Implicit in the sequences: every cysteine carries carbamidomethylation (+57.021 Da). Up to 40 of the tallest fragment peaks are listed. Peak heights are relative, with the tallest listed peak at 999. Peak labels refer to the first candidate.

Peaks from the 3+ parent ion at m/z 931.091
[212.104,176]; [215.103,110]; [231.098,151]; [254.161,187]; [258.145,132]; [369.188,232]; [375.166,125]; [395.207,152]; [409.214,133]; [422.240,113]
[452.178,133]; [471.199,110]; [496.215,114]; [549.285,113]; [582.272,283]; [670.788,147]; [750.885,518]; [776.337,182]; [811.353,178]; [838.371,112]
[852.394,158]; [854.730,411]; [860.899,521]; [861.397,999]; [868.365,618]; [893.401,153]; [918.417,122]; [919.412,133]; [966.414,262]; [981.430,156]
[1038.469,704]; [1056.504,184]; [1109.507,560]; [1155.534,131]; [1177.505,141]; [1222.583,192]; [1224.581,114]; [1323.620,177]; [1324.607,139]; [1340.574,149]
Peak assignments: 422.240: y3 | 582.272: y4 | 811.353: y6 | 868.365: y7 | 981.430: y8 | 1038.469: y9 | 1109.507: y10 | 1222.583: y11 | 1323.620: y12 | 471.199: b6 | 966.414: b11 | 1177.505: b13 | 1340.574: b14 | 670.788: b14^2+ | 258.145: y2-17 | 776.337: b16-18^2+ | 212.104: internal PN | 375.166: internal PNY
Best hit: AGGPGMAATHDPNYQTLAGIGNDCFQK, confident, 99%
Modified residues: only the fixed ones; Elemental formula: C118H179N35O40S2; Calculated mass: 2790.2490 Da; Bond coverage: 13 of 26; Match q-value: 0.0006; Protein: Collagen triple helix repeat protein (C03C11.1, Q9XVT6); Observed mass: 2790.251 Da; Order not shown by the fragments: A1-M6, A7-D11, P12-N13, N22-D23, F25-K27

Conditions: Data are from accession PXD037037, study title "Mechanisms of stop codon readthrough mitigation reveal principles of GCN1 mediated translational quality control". Species in the dataset: Caenorhabditis elegans and Homo sapiens. Proteolytic enzyme: trypsin. Run on Q Exactive HF, fragmented with HCD.